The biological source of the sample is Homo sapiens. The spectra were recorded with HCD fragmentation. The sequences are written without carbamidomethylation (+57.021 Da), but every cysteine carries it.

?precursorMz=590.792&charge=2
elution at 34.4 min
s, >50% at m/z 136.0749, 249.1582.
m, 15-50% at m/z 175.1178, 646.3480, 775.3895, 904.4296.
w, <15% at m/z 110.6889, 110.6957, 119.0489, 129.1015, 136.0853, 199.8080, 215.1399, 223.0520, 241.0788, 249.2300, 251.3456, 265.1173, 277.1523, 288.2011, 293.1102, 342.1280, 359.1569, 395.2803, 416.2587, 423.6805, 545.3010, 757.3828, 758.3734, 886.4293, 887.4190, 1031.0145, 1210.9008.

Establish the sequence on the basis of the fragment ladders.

The 2+ precursor at m/z 590.792 corresponds to a neutral mass of 1179.569 Da.

The y series is read from the C-terminus and starts from water plus a proton (19.018):
y1 175.1178: +156.1000 = R
y2 288.2011: +113.0833 = L/I
y3 416.2587: +128.0576 = Q
y4 545.3010: +129.0423 = E
y5 646.3480: +101.0470 = T
y6 775.3895: +129.0415 = E
y7 904.4296: +129.0401 = E
Delta mass, final y ion to intact peptide (MH+): 276.15 = a mass that would fit L/I + Y

So far the sequence reads [276.15]EETEQLR, with masses in place of the unread parts. Any L could be I.

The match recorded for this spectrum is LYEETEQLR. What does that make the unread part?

Gap 276.15 -> LY (276.147)
Peptide mass: 1179.577 Da (calculated).

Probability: 99%
Assigned peaks:
m/z 175.1178: y1 +R
m/z 288.2011: y2 +L
m/z 416.2587: y3 +Q
m/z 545.3010: y4 +E
m/z 646.3480: y5 +T
m/z 775.3895: y6 +E
m/z 904.4296: y7 +E
m/z 277.1523: b2 +LY
m/z 757.3828: y6-H2O
m/z 249.1582: a2
m/z 265.1173: internal-YE-CO
m/z 293.1102: internal-YE
m/z 359.1569: internal-TEQ
m/z 136.0749: Y immonium